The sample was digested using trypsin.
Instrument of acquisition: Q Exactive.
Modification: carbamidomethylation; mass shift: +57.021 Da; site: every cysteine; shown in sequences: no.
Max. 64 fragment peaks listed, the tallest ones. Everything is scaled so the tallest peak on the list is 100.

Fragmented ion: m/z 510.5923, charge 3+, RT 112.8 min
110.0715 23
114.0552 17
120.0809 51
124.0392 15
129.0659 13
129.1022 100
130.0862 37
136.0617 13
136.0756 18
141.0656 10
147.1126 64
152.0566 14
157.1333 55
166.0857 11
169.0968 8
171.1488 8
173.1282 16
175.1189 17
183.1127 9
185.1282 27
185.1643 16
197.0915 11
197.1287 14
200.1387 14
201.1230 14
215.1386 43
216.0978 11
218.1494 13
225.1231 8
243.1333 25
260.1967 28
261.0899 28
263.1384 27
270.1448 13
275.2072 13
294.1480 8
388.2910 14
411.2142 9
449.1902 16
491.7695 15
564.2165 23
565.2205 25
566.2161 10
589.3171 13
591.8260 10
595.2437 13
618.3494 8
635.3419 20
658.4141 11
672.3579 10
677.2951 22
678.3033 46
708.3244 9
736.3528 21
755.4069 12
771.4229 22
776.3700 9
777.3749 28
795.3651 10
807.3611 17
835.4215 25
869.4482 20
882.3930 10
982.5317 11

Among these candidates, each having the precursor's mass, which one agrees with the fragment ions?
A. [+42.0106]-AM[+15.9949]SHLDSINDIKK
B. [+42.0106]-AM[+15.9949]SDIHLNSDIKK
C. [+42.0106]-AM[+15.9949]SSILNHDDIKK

C
Compare the matched b and y ions: 7 for A, 7 for B and 12 for C.

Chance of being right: 99%
Annotated peaks: {"147.11": "y1", "275.21": "y2", "388.29": "y3", "618.35": "y5", "755.41": "y6", "869.45": "y7", "982.53": "y8", "491.77": "y8²⁺", "591.83": "y10²⁺", "635.34": "y11²⁺", "114.06": "b1", "261.09": "b2", "129.10": "y1-H2O", "130.09": "y1-NH3", "197.09": "b2-CH4SO", "110.07": "H immonium"}